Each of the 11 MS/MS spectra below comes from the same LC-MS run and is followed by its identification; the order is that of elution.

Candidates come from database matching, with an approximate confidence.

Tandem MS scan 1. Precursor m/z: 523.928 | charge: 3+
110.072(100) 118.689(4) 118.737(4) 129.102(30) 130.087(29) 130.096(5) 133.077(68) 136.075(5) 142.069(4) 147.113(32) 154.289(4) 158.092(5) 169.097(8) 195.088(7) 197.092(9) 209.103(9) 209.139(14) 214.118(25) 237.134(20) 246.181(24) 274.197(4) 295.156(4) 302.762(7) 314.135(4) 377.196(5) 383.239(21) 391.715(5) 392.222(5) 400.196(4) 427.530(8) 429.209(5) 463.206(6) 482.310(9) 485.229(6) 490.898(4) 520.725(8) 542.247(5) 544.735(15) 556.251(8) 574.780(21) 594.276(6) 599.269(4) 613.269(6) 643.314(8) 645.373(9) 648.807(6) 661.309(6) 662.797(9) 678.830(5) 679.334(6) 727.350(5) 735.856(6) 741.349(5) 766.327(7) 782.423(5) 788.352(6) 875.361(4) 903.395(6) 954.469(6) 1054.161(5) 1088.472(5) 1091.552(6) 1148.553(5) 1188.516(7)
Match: VNAHGHGDHYVHVK [99%]
Modifications: none
Backbone bonds with an ion: 12 of 13
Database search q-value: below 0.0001
Peak assignments:
110.072(100)(H immonium) 118.689(4)(?) 118.737(4)(?) 129.102(30)(y(1)-H2O) 130.087(29)(y(1)-NH3) 130.096(5)(?) 133.077(68)(?) 136.075(5)(Y immonium) 142.069(4)(?) 147.113(32)(y(1)) 154.289(4)(?) 158.092(5)(?) 169.097(8)(?) 195.088(7)(HG internal) 197.092(9)(b(2)-NH3) 209.103(9)(AH internal) 209.139(14)(VH-CO internal) 214.118(25)(b(2)) 237.134(20)(VH internal) 246.181(24)(y(2)) 274.197(4)(?) 295.156(4)(?) 302.762(7)(?) 314.135(4)(?) 377.196(5)(?) 383.239(21)(y(3)) 391.715(5)(y(6)++) 392.222(5)(?) 400.196(4)(HYV internal) 427.530(8)(?) 429.209(5)(y(11)+++) 463.206(6)(b(9)++) 482.310(9)(y(4)) 485.229(6)(?) 490.898(4)(?) 520.725(8)(?) 542.247(5)(?) 544.735(15)(b(10)++) 556.251(8)(?) 574.780(21)(y(10)++) 594.276(6)(b(11)++) 599.269(4)(b(6)-NH3) 613.269(6)(?) 643.314(8)(y(11)++) 645.373(9)(y(5)) 648.807(6)(?) 661.309(6)(?) 662.797(9)(b(12)++) 678.830(5)(y(12)++) 679.334(6)(y(12)++ M+1) 727.350(5)(y(13)-NH3++) 735.856(6)(y(13)++) 741.349(5)(?) 766.327(7)(?) 782.423(5)(y(6)) 788.352(6)(b(8)) 875.361(4)(?) 903.395(6)(?) 954.469(6)(y(8)) 1054.161(5)(?) 1088.472(5)(b(10)) 1091.552(6)(y(9)) 1148.553(5)(y(10)) 1188.516(7)(?)

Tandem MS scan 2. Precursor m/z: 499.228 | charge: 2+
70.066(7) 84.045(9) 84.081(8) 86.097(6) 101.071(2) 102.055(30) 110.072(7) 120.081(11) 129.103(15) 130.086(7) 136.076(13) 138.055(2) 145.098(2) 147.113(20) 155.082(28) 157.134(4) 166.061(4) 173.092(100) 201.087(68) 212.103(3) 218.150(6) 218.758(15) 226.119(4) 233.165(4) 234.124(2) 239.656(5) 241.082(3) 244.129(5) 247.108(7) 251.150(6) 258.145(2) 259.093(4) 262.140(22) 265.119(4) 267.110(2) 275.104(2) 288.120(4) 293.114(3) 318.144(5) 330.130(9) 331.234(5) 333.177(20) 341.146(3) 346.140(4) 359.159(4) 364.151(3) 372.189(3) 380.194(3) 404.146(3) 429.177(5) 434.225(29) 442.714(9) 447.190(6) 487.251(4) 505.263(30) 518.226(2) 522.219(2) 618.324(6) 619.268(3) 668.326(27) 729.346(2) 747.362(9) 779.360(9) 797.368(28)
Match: AEEYATADK [99%]
Modifications: none
Backbone bonds with an ion: 7 of 8
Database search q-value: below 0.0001
Peak assignments:
70.066(7)(?) 84.045(9)(E-H2O immonium) 84.081(8)(K-NH3 immonium) 86.097(6)(?) 101.071(2)(?) 102.055(30)(E immonium) 110.072(7)(?) 120.081(11)(?) 129.103(15)(y(1)-H2O) 130.086(7)(y(1)-NH3) 136.076(13)(Y immonium) 138.055(2)(?) 145.098(2)(?) 147.113(20)(y(1)) 155.082(28)(?) 157.134(4)(?) 166.061(4)(?) 173.092(100)(a(2)) 201.087(68)(b(2)) 212.103(3)(?) 218.150(6)(?) 218.758(15)(?) 226.119(4)(?) 233.165(4)(?) 234.124(2)(?) 239.656(5)(?) 241.082(3)(EE-H2O internal) 244.129(5)(y(2)-H2O) 247.108(7)(?) 251.150(6)(?) 258.145(2)(?) 259.093(4)(EE internal) 262.140(22)(y(2)) 265.119(4)(EY-CO internal) 267.110(2)(?) 275.104(2)(EY-H2O internal) 288.120(4)(TAD internal) 293.114(3)(EY internal) 318.144(5)(?) 330.130(9)(b(3)) 331.234(5)(?) 333.177(20)(y(3)) 341.146(3)(?) 346.140(4)(EYA-H2O internal) 359.159(4)(ATAD internal) 364.151(3)(EYA internal) 372.189(3)(?) 380.194(3)(?) 404.146(3)(?) 429.177(5)(?) 434.225(29)(y(4)) 442.714(9)(?) 447.190(6)(?) 487.251(4)(y(5)-H2O) 505.263(30)(y(5)) 518.226(2)(?) 522.219(2)(?) 618.324(6)(?) 619.268(3)(?) 668.326(27)(y(6)) 729.346(2)(?) 747.362(9)(?) 779.360(9)(y(7)-H2O) 797.368(28)(y(7))

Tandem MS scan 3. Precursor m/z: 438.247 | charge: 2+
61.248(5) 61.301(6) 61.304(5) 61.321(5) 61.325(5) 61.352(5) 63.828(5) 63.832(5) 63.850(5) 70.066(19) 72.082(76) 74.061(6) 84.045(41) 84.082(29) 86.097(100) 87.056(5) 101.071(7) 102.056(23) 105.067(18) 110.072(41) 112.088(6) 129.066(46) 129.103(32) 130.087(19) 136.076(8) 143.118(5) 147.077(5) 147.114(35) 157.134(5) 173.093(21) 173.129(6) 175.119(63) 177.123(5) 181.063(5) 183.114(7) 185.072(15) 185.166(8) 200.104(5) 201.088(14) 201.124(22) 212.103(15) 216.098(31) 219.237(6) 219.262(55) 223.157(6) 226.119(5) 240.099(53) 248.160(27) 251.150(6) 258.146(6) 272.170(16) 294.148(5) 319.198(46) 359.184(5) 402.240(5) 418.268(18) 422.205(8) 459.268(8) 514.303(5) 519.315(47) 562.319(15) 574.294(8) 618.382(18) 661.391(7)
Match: EQVTVATK [99%]
Modifications: none
Backbone bonds with an ion: 6 of 7
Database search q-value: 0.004
Peak assignments:
61.248(5)(?) 61.301(6)(?) 61.304(5)(?) 61.321(5)(?) 61.325(5)(?) 61.352(5)(?) 63.828(5)(?) 63.832(5)(?) 63.850(5)(?) 70.066(19)(?) 72.082(76)(V immonium) 74.061(6)(T immonium) 84.045(41)(E-H2O immonium) 84.082(29)(K-NH3 immonium) 86.097(100)(?) 87.056(5)(?) 101.071(7)(Q immonium) 102.056(23)(a(1)) 105.067(18)(?) 110.072(41)(?) 112.088(6)(?) 129.066(46)(?) 129.103(32)(y(1)-H2O) 130.087(19)(y(1)-NH3) 136.076(8)(?) 143.118(5)(?) 147.077(5)(?) 147.114(35)(y(1)) 157.134(5)(?) 173.093(21)(?) 173.129(6)(?) 175.119(63)(?) 177.123(5)(?) 181.063(5)(?) 183.114(7)(?) 185.072(15)(?) 185.166(8)(?) 200.104(5)(?) 201.088(14)(?) 201.124(22)(y(4)-NH3++) 212.103(15)(?) 216.098(31)(?) 219.237(6)(?) 219.262(55)(?) 223.157(6)(?) 226.119(5)(?) 240.099(53)(b(2)-H2O) 248.160(27)(y(2)) 251.150(6)(?) 258.146(6)(?) 272.170(16)(?) 294.148(5)(?) 319.198(46)(y(3)) 359.184(5)(?) 402.240(5)(?) 418.268(18)(y(4)) 422.205(8)(?) 459.268(8)(?) 514.303(5)(?) 519.315(47)(y(5)) 562.319(15)(?) 574.294(8)(?) 618.382(18)(y(6)) 661.391(7)(?)

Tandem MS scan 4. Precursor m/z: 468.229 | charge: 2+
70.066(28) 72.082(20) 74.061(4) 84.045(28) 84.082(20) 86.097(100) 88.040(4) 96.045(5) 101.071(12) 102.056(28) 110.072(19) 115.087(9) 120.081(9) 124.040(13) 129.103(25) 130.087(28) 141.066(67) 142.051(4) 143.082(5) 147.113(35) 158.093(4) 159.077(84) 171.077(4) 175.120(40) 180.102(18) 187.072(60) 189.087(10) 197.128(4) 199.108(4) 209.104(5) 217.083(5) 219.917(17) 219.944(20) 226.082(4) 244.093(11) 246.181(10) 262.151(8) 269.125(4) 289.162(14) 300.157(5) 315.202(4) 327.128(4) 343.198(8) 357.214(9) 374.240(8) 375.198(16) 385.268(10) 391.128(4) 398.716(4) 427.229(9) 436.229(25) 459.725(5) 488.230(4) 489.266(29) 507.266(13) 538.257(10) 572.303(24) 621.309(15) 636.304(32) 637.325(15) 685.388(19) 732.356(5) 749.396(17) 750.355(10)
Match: GELM[Oxidation]DQVK [99%]
Modifications: oxidation on M4
Backbone bonds with an ion: 6 of 7
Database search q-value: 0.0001
Peak assignments:
70.066(28)(?) 72.082(20)(V immonium) 74.061(4)(?) 84.045(28)(E-H2O immonium) 84.082(20)(K-NH3 immonium) 86.097(100)(L/I immonium) 88.040(4)(D immonium) 96.045(5)(?) 101.071(12)(Q immonium) 102.056(28)(E immonium) 110.072(19)(?) 115.087(9)(?) 120.081(9)(?) 124.040(13)(?) 129.103(25)(y(1)-H2O) 130.087(28)(y(1)-NH3) 141.066(67)(?) 142.051(4)(?) 143.082(5)(?) 147.113(35)(y(1)) 158.093(4)(?) 159.077(84)(a(2)) 171.077(4)(?) 175.120(40)(?) 180.102(18)(?) 187.072(60)(b(2)) 189.087(10)(?) 197.128(4)(?) 199.108(4)(?) 209.104(5)(?) 217.083(5)(?) 219.917(17)(?) 219.944(20)(?) 226.082(4)(?) 244.093(11)(DQ internal) 246.181(10)(y(2)) 262.151(8)(?) 269.125(4)(?) 289.162(14)(?) 300.157(5)(b(3)) 315.202(4)(?) 327.128(4)(?) 343.198(8)(y(6)-CH4SO++) 357.214(9)(y(3)-NH3) 374.240(8)(y(3)) 375.198(16)(y(6)++) 385.268(10)(?) 391.128(4)(M[Oxidation]DQ internal) 398.716(4)(?) 427.229(9)(?) 436.229(25)(p-CH4SO++) 459.725(5)(p-NH3++) 488.230(4)(?) 489.266(29)(y(4)) 507.266(13)(?) 538.257(10)(?) 572.303(24)(y(5)-CH4SO) 621.309(15)(?) 636.304(32)(y(5)) 637.325(15)(?) 685.388(19)(y(6)-CH4SO) 732.356(5)(y(6)-NH3) 749.396(17)(y(6)) 750.355(10)(?)

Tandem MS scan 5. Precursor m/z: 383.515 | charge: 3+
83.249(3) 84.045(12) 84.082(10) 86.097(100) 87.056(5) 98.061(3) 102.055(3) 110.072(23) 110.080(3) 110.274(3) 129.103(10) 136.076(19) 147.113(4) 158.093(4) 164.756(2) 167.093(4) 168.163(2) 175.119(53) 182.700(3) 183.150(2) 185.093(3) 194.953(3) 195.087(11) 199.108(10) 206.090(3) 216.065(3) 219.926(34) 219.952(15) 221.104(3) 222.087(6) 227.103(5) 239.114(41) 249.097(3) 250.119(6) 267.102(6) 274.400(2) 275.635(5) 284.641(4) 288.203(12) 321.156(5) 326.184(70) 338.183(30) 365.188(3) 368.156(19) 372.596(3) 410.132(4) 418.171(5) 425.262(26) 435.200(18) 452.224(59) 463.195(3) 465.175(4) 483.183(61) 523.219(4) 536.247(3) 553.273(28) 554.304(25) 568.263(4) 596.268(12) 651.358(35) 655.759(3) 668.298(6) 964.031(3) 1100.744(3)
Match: THEDLTNYR [99%]
Modifications: none
Backbone bonds with an ion: 7 of 8
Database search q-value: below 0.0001
Peak assignments:
83.249(3)(?) 84.045(12)(E-H2O immonium) 84.082(10)(?) 86.097(100)(L/I immonium) 87.056(5)(N immonium) 98.061(3)(?) 102.055(3)(E immonium) 110.072(23)(H immonium) 110.080(3)(?) 110.274(3)(?) 129.103(10)(?) 136.076(19)(Y immonium) 147.113(4)(?) 158.093(4)(y(1)-NH3) 164.756(2)(?) 167.093(4)(?) 168.163(2)(?) 175.119(53)(y(1)) 182.700(3)(?) 183.150(2)(?) 185.093(3)(?) 194.953(3)(?) 195.087(11)(?) 199.108(10)(?) 206.090(3)(?) 216.065(3)(?) 219.926(34)(?) 219.952(15)(?) 221.104(3)(b(2)-H2O) 222.087(6)(?) 227.103(5)(?) 239.114(41)(b(2)) 249.097(3)(?) 250.119(6)(?) 267.102(6)(?) 274.400(2)(?) 275.635(5)(?) 284.641(4)(?) 288.203(12)(?) 321.156(5)(y(2)-NH3) 326.184(70)(?) 338.183(30)(y(2)) 365.188(3)(?) 368.156(19)(b(3)) 372.596(3)(?) 410.132(4)(?) 418.171(5)(?) 425.262(26)(?) 435.200(18)(y(3)-NH3) 452.224(59)(y(3)) 463.195(3)(?) 465.175(4)(b(4)-H2O) 483.183(61)(b(4)) 523.219(4)(?) 536.247(3)(y(4)-NH3) 553.273(28)(y(4)) 554.304(25)(?) 568.263(4)(?) 596.268(12)(b(5)) 651.358(35)(?) 655.759(3)(?) 668.298(6)(?) 964.031(3)(?) 1100.744(3)(?)

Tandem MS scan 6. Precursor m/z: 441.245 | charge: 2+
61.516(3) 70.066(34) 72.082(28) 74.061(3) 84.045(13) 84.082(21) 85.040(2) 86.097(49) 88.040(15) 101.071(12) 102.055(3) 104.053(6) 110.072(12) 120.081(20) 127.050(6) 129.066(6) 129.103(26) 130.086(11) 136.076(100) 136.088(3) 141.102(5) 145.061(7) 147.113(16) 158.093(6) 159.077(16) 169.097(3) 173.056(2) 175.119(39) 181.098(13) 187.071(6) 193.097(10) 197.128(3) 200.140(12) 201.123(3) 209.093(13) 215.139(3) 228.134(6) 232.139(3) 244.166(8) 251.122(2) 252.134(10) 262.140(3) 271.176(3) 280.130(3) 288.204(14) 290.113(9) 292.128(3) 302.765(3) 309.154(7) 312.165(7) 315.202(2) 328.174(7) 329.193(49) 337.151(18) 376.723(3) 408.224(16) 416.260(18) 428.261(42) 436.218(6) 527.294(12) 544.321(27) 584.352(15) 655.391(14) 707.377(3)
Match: EPAGVVPGR [99%]
Modifications: none
Backbone bonds with an ion: 7 of 8
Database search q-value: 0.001
Peak assignments:
61.516(3)(?) 70.066(34)(P immonium) 72.082(28)(V immonium) 74.061(3)(?) 84.045(13)(E-H2O immonium) 84.082(21)(?) 85.040(2)(?) 86.097(49)(?) 88.040(15)(?) 101.071(12)(?) 102.055(3)(a(1)) 104.053(6)(?) 110.072(12)(?) 120.081(20)(?) 127.050(6)(?) 129.066(6)(?) 129.103(26)(?) 130.086(11)(?) 136.076(100)(?) 136.088(3)(?) 141.102(5)(?) 145.061(7)(?) 147.113(16)(?) 158.093(6)(y(1)-NH3) 159.077(16)(?) 169.097(3)(?) 173.056(2)(?) 175.119(39)(y(1)) 181.098(13)(?) 187.071(6)(?) 193.097(10)(?) 197.128(3)(?) 200.140(12)(?) 201.123(3)(?) 209.093(13)(b(2)-H2O) 215.139(3)(?) 228.134(6)(AGV internal) 232.139(3)(y(2)) 244.166(8)(?) 251.122(2)(?) 252.134(10)(?) 262.140(3)(?) 271.176(3)(?) 280.130(3)(b(3)-H2O) 288.204(14)(?) 290.113(9)(?) 292.128(3)(?) 302.765(3)(?) 309.154(7)(?) 312.165(7)(y(3)-NH3) 315.202(2)(?) 328.174(7)(?) 329.193(49)(y(3)) 337.151(18)(b(4)-H2O) 376.723(3)(y(8)++) 408.224(16)(?) 416.260(18)(?) 428.261(42)(y(4)) 436.218(6)(b(5)-H2O) 527.294(12)(?) 544.321(27)(?) 584.352(15)(y(6)) 655.391(14)(y(7)) 707.377(3)(b(8))

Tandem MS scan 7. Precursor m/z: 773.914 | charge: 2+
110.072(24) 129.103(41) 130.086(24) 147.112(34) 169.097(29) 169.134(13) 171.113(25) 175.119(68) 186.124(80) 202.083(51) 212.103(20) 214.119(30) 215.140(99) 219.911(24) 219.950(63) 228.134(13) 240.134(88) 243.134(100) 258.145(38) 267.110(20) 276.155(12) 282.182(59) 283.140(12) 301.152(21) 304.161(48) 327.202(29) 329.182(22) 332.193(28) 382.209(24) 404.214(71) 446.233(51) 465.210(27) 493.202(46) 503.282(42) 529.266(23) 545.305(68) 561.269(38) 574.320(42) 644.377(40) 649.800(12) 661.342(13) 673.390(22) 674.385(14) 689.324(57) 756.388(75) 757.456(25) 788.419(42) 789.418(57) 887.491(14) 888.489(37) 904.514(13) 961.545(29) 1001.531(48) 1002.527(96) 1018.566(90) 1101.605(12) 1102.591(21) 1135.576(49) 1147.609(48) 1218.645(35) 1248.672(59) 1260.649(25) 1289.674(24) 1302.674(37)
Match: GTVAAEGGFLVVNGQK [99%]
Modifications: none
Backbone bonds with an ion: 12 of 15
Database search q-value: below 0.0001
Peak assignments:
110.072(24)(?) 129.103(41)(y(1)-H2O) 130.086(24)(y(1)-NH3) 147.112(34)(y(1)) 169.097(29)(?) 169.134(13)(?) 171.113(25)(?) 175.119(68)(?) 186.124(80)(?) 202.083(51)(?) 212.103(20)(?) 214.119(30)(?) 215.140(99)(?) 219.911(24)(?) 219.950(63)(?) 228.134(13)(?) 240.134(88)(b(3)-H2O) 243.134(100)(?) 258.145(38)(b(3)) 267.110(20)(?) 276.155(12)(?) 282.182(59)(?) 283.140(12)(?) 301.152(21)(?) 304.161(48)(?) 327.202(29)(?) 329.182(22)(b(4)) 332.193(28)(y(3)) 382.209(24)(b(5)-H2O) 404.214(71)(?) 446.233(51)(y(4)) 465.210(27)(?) 493.202(46)(?) 503.282(42)(?) 529.266(23)(b(6)) 545.305(68)(y(5)) 561.269(38)(?) 574.320(42)(?) 644.377(40)(y(6)) 649.800(12)(?) 661.342(13)(?) 673.390(22)(?) 674.385(14)(?) 689.324(57)(?) 756.388(75)(?) 757.456(25)(y(7)) 788.419(42)(?) 789.418(57)(?) 887.491(14)(y(8)-NH3) 888.489(37)(?) 904.514(13)(y(8)) 961.545(29)(y(9)) 1001.531(48)(y(10)-NH3) 1002.527(96)(b(11)) 1018.566(90)(y(10)) 1101.605(12)(b(12)) 1102.591(21)(?) 1135.576(49)(?) 1147.609(48)(y(11)) 1218.645(35)(y(12)) 1248.672(59)(?) 1260.649(25)(?) 1289.674(24)(y(13)) 1302.674(37)(?)
Likely also present: IESNVNVDVAVGAEK, charge 2, m/z 772.40; its peaks: b(2) 243.134, y(2) 276.155, y(4) 404.214, y(5) 503.282, y(6) 574.320, y(7) 673.390, b(7) 756.388, y(8) 788.419

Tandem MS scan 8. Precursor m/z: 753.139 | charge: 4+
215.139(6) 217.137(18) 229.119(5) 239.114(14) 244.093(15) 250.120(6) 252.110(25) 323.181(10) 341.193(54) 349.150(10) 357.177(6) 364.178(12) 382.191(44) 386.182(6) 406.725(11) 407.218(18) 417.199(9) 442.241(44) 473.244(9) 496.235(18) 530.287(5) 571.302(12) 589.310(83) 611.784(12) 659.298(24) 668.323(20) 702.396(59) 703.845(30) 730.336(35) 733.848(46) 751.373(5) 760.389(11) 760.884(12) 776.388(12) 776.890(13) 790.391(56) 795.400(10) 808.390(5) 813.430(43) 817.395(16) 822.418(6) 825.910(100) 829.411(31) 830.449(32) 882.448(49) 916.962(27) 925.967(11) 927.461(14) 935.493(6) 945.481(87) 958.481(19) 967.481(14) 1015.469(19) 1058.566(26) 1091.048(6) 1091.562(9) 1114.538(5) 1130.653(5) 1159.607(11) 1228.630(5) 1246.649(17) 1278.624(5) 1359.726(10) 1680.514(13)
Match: MLHNYAVGEVTHNLALSTLDQLFTHGK [99%]
Modifications: none
Backbone bonds with an ion: 19 of 26
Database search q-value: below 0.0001
Peak assignments:
215.139(6)(TL internal) 217.137(18)(a(2)) 229.119(5)(EV internal) 239.114(14)(TH internal) 244.093(15)(DQ internal) 250.120(6)(?) 252.110(25)(HN internal) 323.181(10)(y(3)-H2O) 341.193(54)(y(3)) 349.150(10)(NYA internal) 357.177(6)(LDQ internal) 364.178(12)(b(3)-H2O) 382.191(44)(b(3)) 386.182(6)(FTH internal) 406.725(11)(y(7)-H2O++) 407.218(18)(y(7)-NH3++) 417.199(9)(STLD internal) 442.241(44)(y(4)) 473.244(9)(y(8)++) 496.235(18)(b(4)) 530.287(5)(?) 571.302(12)(y(5)-H2O) 589.310(83)(y(5)) 611.784(12)(?) 659.298(24)(b(5)) 668.323(20)(?) 702.396(59)(y(6)) 703.845(30)(?) 730.336(35)(b(6)) 733.848(46)(b(13)++) 751.373(5)(?) 760.389(11)(?) 760.884(12)(?) 776.388(12)(?) 776.890(13)(?) 790.391(56)(b(14)++) 795.400(10)(?) 808.390(5)(?) 813.430(43)(y(7)-NH3) 817.395(16)(b(15)-NH3++) 822.418(6)(?) 825.910(100)(b(15)++) 829.411(31)(b(7)) 830.449(32)(y(7)) 882.448(49)(b(16)++) 916.962(27)(b(17)-H2O++) 925.967(11)(b(17)++) 927.461(14)(y(8)-H2O) 935.493(6)(?) 945.481(87)(y(8)) 958.481(19)(?) 967.481(14)(b(18)-H2O++) 1015.469(19)(b(9)) 1058.566(26)(y(9)) 1091.048(6)(?) 1091.562(9)(?) 1114.538(5)(b(10)) 1130.653(5)(?) 1159.607(11)(y(10)) 1228.630(5)(y(11)-H2O) 1246.649(17)(y(11)) 1278.624(5)(?) 1359.726(10)(y(12)) 1680.514(13)(?)

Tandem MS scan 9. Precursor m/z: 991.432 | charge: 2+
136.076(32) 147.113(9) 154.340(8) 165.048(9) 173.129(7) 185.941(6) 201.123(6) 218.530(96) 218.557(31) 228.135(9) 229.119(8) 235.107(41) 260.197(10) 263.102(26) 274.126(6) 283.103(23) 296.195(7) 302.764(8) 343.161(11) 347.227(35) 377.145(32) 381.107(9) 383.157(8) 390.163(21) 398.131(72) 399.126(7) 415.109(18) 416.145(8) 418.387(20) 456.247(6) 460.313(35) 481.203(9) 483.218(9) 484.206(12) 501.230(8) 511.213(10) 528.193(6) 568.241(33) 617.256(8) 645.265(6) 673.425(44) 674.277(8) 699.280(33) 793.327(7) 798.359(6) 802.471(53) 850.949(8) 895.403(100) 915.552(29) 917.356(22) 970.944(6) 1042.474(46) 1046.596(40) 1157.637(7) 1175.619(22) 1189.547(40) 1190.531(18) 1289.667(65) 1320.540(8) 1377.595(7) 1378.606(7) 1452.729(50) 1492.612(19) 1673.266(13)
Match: DFNLDGMFFPVMSC[Carbamidomethyl]SSK [99%]
Modifications: carbamidomethylation on C14
Backbone bonds with an ion: 12 of 16
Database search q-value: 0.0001
Peak assignments:
136.076(32)(?) 147.113(9)(y(1)) 154.340(8)(?) 165.048(9)(?) 173.129(7)(?) 185.941(6)(?) 201.123(6)(?) 218.530(96)(?) 218.557(31)(?) 228.135(9)(?) 229.119(8)(?) 235.107(41)(a(2)) 260.197(10)(?) 263.102(26)(b(2)) 274.126(6)(?) 283.103(23)(?) 296.195(7)(?) 302.764(8)(?) 343.161(11)(NLD internal) 347.227(35)(?) 377.145(32)(b(3)) 381.107(9)(?) 383.157(8)(?) 390.163(21)(?) 398.131(72)(?) 399.126(7)(?) 415.109(18)(?) 416.145(8)(?) 418.387(20)(?) 456.247(6)(?) 460.313(35)(?) 481.203(9)(y(4)) 483.218(9)(?) 484.206(12)(?) 501.230(8)(?) 511.213(10)(?) 528.193(6)(?) 568.241(33)(y(5)) 617.256(8)(?) 645.265(6)(?) 673.425(44)(?) 674.277(8)(?) 699.280(33)(y(6)) 793.327(7)(b(7)) 798.359(6)(y(7)) 802.471(53)(?) 850.949(8)(?) 895.403(100)(y(8)) 915.552(29)(?) 917.356(22)(?) 970.944(6)(?) 1042.474(46)(y(9)) 1046.596(40)(?) 1157.637(7)(?) 1175.619(22)(?) 1189.547(40)(y(10)) 1190.531(18)(?) 1289.667(65)(?) 1320.540(8)(?) 1377.595(7)(y(12)) 1378.606(7)(y(12) M+1) 1452.729(50)(?) 1492.612(19)(y(13)) 1673.266(13)(?)
Likely also present: EGNDLYNEMIEGGVISLK, charge 2, m/z 990.98; its peaks: y(2) 260.197, y(3) 347.227, b(4) 416.145, y(4) 460.313, y(7) 673.425, y(8) 802.471, y(9) 915.552, y(10) 1046.596

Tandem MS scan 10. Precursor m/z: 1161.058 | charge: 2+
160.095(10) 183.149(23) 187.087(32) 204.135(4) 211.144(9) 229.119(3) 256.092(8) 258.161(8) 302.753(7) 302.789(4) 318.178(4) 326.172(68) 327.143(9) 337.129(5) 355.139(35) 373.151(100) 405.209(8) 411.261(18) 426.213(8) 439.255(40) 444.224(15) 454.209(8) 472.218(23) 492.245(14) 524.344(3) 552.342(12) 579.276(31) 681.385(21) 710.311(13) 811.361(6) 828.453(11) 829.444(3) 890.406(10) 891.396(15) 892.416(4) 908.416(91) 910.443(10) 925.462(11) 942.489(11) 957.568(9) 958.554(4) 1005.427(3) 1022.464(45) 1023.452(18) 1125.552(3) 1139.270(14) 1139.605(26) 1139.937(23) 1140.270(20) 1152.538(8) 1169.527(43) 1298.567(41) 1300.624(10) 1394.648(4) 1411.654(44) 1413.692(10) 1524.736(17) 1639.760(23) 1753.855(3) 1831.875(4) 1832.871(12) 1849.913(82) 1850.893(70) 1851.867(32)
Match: EGWVPIDILEFNPTMSSSNGK [99%]
Modifications: none
Backbone bonds with an ion: 16 of 20
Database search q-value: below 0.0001
Peak assignments:
160.095(10)(?) 183.149(23)(PI-CO internal) 187.087(32)(?) 204.135(4)(y(2)) 211.144(9)(PI internal) 229.119(3)(ID internal) 256.092(8)(?) 258.161(8)(?) 302.753(7)(?) 302.789(4)(?) 318.178(4)(y(3)) 326.172(68)(PID internal) 327.143(9)(?) 337.129(5)(?) 355.139(35)(b(3)-H2O) 373.151(100)(b(3)) 405.209(8)(y(4)) 411.261(18)(?) 426.213(8)(?) 439.255(40)(PIDI internal) 444.224(15)(a(4)) 454.209(8)(b(4)-H2O) 472.218(23)(b(4)) 492.245(14)(y(5)) 524.344(3)(?) 552.342(12)(PIDIL internal) 579.276(31)(y(6)) 681.385(21)(PIDILE internal) 710.311(13)(y(7)) 811.361(6)(y(8)) 828.453(11)(?) 829.444(3)(?) 890.406(10)(y(9)-H2O) 891.396(15)(y(9)-NH3) 892.416(4)(?) 908.416(91)(y(9)) 910.443(10)(?) 925.462(11)(y(17)++) 942.489(11)(?) 957.568(9)(?) 958.554(4)(?) 1005.427(3)(y(10)-NH3) 1022.464(45)(y(10)) 1023.452(18)(?) 1125.552(3)(?) 1139.270(14)(?) 1139.605(26)(?) 1139.937(23)(?) 1140.270(20)(?) 1152.538(8)(p-NH3++) 1169.527(43)(y(11)) 1298.567(41)(y(12)) 1300.624(10)(?) 1394.648(4)(y(13)-NH3) 1411.654(44)(y(13)) 1413.692(10)(b(12)) 1524.736(17)(y(14)) 1639.760(23)(y(15)) 1753.855(3)(?) 1831.875(4)(y(17)-H2O) 1832.871(12)(y(17)-NH3) 1849.913(82)(y(17)) 1850.893(70)(?) 1851.867(32)(?)

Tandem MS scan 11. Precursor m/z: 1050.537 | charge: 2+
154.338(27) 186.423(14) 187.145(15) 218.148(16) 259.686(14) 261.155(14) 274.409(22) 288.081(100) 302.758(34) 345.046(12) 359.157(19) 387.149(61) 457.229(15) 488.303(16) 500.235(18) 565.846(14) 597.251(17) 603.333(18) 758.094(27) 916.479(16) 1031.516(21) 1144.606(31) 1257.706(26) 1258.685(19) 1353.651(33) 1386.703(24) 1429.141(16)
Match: DGDVLDVELIDDVVDEVIK [90%]
Modifications: none
Backbone bonds with an ion: 8 of 18
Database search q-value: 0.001
Peak assignments:
154.338(27)(?) 186.423(14)(?) 187.145(15)(?) 218.148(16)(?) 259.686(14)(?) 261.155(14)(?) 274.409(22)(?) 288.081(100)(b(3)) 302.758(34)(?) 345.046(12)(?) 359.157(19)(a(4)) 387.149(61)(b(4)) 457.229(15)(LDVE internal) 488.303(16)(y(4)) 500.235(18)(b(5)) 565.846(14)(?) 597.251(17)(b(6)-H2O) 603.333(18)(y(5)) 758.094(27)(?) 916.479(16)(?) 1031.516(21)(y(9)) 1144.606(31)(y(10)) 1257.706(26)(y(11)) 1258.685(19)(?) 1353.651(33)(?) 1386.703(24)(?) 1429.141(16)(?)

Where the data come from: The sample material stems from Drosophila melanogaster. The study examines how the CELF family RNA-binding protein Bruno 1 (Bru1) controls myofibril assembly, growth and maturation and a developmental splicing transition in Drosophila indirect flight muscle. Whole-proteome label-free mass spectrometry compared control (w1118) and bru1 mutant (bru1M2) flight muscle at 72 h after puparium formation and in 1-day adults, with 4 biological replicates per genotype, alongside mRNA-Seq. Recorded for this sample: material: flight muscle. Proteins were cut into peptides with trypsin. Acquisition details: instrument Q Exactive HF, fragmentation HCD.